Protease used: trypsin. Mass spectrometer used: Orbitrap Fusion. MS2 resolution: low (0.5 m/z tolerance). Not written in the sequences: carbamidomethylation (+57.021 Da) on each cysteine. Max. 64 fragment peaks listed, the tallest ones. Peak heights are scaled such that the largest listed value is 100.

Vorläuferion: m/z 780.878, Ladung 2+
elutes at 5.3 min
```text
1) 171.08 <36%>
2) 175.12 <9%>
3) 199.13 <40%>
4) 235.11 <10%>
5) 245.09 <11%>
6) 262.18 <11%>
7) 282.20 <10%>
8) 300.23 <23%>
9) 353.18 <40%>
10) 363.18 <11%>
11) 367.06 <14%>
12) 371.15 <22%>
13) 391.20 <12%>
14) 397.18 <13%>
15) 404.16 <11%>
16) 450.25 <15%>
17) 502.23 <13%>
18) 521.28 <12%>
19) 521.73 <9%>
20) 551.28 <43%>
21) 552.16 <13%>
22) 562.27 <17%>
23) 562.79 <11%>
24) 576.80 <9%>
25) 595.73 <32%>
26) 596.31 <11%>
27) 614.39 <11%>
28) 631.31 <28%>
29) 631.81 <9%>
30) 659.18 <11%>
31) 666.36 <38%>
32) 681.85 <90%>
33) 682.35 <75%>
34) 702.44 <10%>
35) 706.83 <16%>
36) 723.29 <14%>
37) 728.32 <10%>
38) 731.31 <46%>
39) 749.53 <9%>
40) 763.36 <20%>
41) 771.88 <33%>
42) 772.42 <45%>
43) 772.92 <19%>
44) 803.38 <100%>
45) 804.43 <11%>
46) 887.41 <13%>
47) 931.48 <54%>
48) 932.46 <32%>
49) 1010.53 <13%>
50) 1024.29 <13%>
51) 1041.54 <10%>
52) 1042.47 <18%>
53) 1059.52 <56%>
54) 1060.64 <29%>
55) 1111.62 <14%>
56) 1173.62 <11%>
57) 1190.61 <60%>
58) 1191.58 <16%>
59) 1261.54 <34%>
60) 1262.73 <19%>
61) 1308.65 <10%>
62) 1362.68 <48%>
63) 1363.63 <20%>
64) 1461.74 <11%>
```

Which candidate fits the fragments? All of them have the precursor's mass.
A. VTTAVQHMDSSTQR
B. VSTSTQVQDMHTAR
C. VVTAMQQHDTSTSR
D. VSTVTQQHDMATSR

C; VVTAMQQHDTSTSR.

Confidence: firm
Fragment annotation: 175.12: y1 +R, 262.18: y2 +S, 363.18: y3 +T, 450.25: y4 +S, 551.28: y5 +T, 666.36: y6 +D, 803.38: y7 +H, 931.48: y8 +Q, 1059.52: y9 +Q, 1190.61: y10 +M, 595.73: y10^2+, 1261.54: y11 +A, 631.31: y11^2+, 1362.68: y12 +T, 681.85: y12^2+, 1461.74: y13 +V, 731.31: y13^2+, 199.13: b2 +VV, 300.23: b3 +T, 371.15: b4 +A, 502.23: b5 +M, 1010.53: b9, 1111.62: b10 +T, 245.09: y2-NH3, 1041.54: y9-H2O, 1042.47: y9-NH3, 521.28: y9-H2O^2+, 282.20: b3-H2O, 353.18: b4-H2O, 171.08: a2, 771.88: precursor-H2O^2+, 552.16: y5 iso1, 804.43: y7 iso1, 932.46: y8 iso1, 1060.64: y9 iso1, 1191.58: y10 iso1, 1262.73: y11 iso1, 1363.63: y12 iso1